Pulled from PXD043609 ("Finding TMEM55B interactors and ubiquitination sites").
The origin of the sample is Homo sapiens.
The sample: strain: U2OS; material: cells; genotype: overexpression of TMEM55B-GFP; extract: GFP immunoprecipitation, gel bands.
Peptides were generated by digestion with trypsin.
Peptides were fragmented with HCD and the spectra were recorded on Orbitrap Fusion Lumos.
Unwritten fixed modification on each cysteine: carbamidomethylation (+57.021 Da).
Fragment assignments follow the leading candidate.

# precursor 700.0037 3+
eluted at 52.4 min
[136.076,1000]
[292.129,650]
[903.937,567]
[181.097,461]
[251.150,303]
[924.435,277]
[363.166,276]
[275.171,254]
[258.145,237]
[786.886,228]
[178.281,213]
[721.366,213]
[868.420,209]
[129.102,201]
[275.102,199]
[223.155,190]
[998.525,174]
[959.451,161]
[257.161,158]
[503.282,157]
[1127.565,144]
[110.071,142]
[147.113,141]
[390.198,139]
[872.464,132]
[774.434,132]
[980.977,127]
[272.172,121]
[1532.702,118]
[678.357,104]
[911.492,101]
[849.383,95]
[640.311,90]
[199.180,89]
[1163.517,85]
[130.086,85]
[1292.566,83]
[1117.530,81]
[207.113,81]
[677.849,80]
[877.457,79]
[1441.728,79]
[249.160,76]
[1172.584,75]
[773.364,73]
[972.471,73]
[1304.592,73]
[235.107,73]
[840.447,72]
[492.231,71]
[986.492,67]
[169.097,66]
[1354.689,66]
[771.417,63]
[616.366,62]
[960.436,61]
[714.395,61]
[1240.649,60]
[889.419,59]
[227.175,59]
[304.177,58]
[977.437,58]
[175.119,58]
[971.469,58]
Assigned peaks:
H immonium: 110.071
y1-H2O: 129.102
y1-NH3: 130.086
Y immonium: 136.076
y1: 147.113
internal IL-CO: 199.180
internal AY-CO: 207.113
internal IL: 227.175
internal AY: 235.107
y2-H2O: 257.161
y2-NH3: 258.145
b2-NH3: 275.102
y2: 275.171
b2: 292.129
b3: 363.166
y3: 390.198
y4: 503.282
y5: 616.366
y12++: 677.849
y12++ M+1: 678.357
y13++: 721.366
y7: 774.434
y14++: 786.886
y15++: 868.420
y16++: 903.937
y8: 911.492
y17-NH3++: 959.451
y9: 998.525
y10: 1127.565
y11: 1240.649
y12: 1354.689
y13: 1441.728
Best match: YQAYMSNLESHSAILDQK (high, 99%)
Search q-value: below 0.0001
Taxon: Homo sapiens
Stretches of unproven order: Y1-Q2, S12-A13